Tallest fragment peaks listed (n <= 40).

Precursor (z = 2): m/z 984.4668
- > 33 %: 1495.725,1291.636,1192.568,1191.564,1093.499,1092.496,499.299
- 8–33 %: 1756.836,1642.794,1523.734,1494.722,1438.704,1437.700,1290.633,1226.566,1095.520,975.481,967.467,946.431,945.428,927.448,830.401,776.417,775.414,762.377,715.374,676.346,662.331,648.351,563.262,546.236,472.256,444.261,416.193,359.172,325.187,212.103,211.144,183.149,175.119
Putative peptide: EDLSPSIMQMAAEYVQR [fairly high, 90%]
Modified residues: none
Molecular formula: C83H134N22O29S2
Theoretical neutral mass: 1966.9128 Da
Intensity explained: 10%
Bonds covered: 5 of 16
Neutral mass: 1966.919 Da
Residues whose order the peaks leave open: E1-S4, P5-I7, M10-Q16
Annotation:
m/z 175.119: y_1
m/z 967.467: y_8
m/z 1095.520: y_9
m/z 1226.566: y_10
m/z 1523.734: y_13
m/z 762.377: y_13²⁺
m/z 676.346: y_5-H2O

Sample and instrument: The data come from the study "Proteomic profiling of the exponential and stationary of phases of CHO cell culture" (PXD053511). The sample derives from Cricetulus griseus. Recorded for this sample: strain: CHO-K1GS (non-antibody producing); material: cell pellet; medium: CD FortiCHO with 4 mM L-glutamine; treatment: cycloheximide before harvest; dose: 100 µg/ml for 5 min; time: 96 h (exponential phase). enzyme=trypsin. Note that the data were acquired on Orbitrap Eclipse with HCD fragmentation.